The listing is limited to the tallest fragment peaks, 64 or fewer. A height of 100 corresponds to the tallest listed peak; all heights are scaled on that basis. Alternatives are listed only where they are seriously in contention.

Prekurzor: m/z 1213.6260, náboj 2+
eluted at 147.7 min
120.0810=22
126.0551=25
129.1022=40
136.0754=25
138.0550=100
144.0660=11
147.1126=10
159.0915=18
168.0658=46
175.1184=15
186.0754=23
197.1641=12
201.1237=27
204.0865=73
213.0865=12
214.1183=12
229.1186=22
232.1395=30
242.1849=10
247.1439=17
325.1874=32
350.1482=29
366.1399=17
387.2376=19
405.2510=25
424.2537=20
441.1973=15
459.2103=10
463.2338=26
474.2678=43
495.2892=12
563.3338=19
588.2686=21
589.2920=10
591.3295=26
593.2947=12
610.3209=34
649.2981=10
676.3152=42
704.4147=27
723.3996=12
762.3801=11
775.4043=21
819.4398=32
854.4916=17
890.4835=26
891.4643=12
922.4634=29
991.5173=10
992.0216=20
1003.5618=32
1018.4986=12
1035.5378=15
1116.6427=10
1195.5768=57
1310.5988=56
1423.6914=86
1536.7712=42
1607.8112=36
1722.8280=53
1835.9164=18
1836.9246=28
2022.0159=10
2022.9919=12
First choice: KLYWLDAILDC[Carbamidomethyl]LFVSDLEGR
Est. probability: 0.99
Could also be: none in contention
Mods: carbamidomethylation on C11; Formula: C112H172N26O32S; Calculated mass: 2425.2352 Da; Backbone bonds with an ion: 17 of 19; From protein: Low-density lipoprotein receptor-related protein 2 (Lrp2, A2ARV4); Residues: 3285-3304; Protein's organism: Mus musculus
Explained peaks:
175.1184 y1
232.1395 y2
474.2678 y4
589.2920 y5
676.3152 y6
775.4043 y7
922.4634 y8
1035.5378 y9
1195.5768 y10
1310.5988 y11
1423.6914 y12
1536.7712 y13
1607.8112 y14
1722.8280 y15
1835.9164 y16
2022.0159 y17
242.1849 b2
405.2510 b3
591.3295 b4
704.4147 b5
819.4398 b6
890.4835 b7
1003.5618 b8
1116.6427 b9
387.2376 b3-H2O
563.3338 a4
201.1237 internal LD-CO
229.1186 internal LD
247.1439 internal FV
350.1482 internal YW
463.2338 internal LYW
120.0810 imm(F)
136.0754 imm(Y)
159.0915 imm(W)
1836.9246 y16+i

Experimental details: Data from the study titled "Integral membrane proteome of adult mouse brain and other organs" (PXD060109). The sample derives from Mus musculus. The sample: genotype: wild type; material: kidney; extract: integral membrane fraction (carbonate-extracted); time: adult. The digest was prepared with trypsin.